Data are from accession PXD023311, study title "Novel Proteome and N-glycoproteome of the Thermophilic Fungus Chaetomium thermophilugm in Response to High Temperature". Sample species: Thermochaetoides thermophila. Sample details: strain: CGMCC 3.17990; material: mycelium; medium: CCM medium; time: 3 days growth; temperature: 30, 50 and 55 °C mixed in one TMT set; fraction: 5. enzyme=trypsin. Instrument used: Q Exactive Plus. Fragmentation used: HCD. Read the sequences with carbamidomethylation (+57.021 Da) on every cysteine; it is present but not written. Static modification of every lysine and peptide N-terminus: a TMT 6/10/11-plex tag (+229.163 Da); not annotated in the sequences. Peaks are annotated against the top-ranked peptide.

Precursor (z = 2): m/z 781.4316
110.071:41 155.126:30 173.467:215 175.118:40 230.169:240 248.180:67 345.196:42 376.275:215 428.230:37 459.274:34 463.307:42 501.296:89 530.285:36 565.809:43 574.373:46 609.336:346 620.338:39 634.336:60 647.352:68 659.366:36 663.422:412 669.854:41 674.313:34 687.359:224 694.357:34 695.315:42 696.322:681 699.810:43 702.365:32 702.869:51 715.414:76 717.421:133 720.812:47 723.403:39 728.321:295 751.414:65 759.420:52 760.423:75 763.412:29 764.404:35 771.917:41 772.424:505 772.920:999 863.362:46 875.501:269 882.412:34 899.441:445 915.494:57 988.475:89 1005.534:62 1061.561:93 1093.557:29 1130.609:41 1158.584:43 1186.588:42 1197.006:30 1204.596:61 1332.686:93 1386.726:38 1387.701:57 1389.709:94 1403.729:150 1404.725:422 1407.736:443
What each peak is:
230.169,tag ion
345.196,b1
376.275,y1
501.296,b2
609.336,y9^2
659.366,a4
663.422,y4
687.359,b4
772.424,precursor-H2O^2
772.920,precursor-NH3^2
875.501,y6
882.412,b6-NH3
899.441,b6
1061.561,y8
1186.588,b9
Candidate sequences:
* DRGEPDSSLK 95%
Mods: only the fixed ones; Chemical formula: C60[13C]8H114N16[15N]2O23; Error: -1.7 ppm; Matched intensity: 48%; Species: Chaetomium thermophilum